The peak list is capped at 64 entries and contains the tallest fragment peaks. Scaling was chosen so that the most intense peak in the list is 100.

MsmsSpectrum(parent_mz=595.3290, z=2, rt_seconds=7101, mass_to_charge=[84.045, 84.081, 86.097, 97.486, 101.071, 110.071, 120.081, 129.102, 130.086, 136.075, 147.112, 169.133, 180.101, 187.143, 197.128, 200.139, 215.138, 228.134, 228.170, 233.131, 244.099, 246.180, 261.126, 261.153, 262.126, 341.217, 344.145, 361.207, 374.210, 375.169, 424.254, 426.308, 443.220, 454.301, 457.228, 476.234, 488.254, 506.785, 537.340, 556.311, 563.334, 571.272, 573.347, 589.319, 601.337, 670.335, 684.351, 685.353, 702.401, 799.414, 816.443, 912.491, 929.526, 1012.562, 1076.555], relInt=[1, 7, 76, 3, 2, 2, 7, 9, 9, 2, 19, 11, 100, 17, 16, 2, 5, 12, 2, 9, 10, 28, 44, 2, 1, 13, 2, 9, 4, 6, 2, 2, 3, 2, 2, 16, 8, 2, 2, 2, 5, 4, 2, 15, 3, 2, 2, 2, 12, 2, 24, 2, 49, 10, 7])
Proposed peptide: IM[Oxidation]LNLIDDVK (confident)
Formula: C52H92N12O17S
Theoretical neutral mass: 1188.6424 Da
Precursor mass error: +0.9 ppm
Explained intensity: 69%
Bonds covered: 9 of 9
From protein: 26S proteasome regulatory subunit RPN6 (RPN6, Q12377)
Position in protein: 270-279
Protein's organism: Saccharomyces cerevisiae
Neutral mass: 1188.643 Da
Order taken from the database: none
Assigned peaks:
ion	m/z
y1	147.112
y2	246.180
y3	361.207
y4	476.234
y5	589.319
y6	702.401
y7	816.443
y8	929.526
y9	1076.555
b2	261.126
b3	374.210
b4	488.254
b5	601.337
y1-H2O	129.102
y1-NH3	130.086
y2-H2O	228.170
y7-NH3	799.414
y9-CH4SO	1012.562
b2-CH4SO	197.128
b4-CH4SO	424.254
b5-CH4SO	537.340
a2	233.131
LN-CO internal	200.139
LN internal	228.134
LNL internal	341.217
IDD internal	344.145
M[Oxidation]LN internal	375.169
LNLI internal	454.301
LIDD internal	457.228
imm. K-NH3	84.081
imm. L/I	86.097

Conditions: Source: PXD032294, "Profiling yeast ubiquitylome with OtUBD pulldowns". organism=Saccharomyces cerevisiae. Experimental condition: material: whole cell lysate, affinity pulldown eluate; medium: YPD; time: mid-exponential phase. For digestion, trypsin was used. Mass spectrometer used: Q Exactive.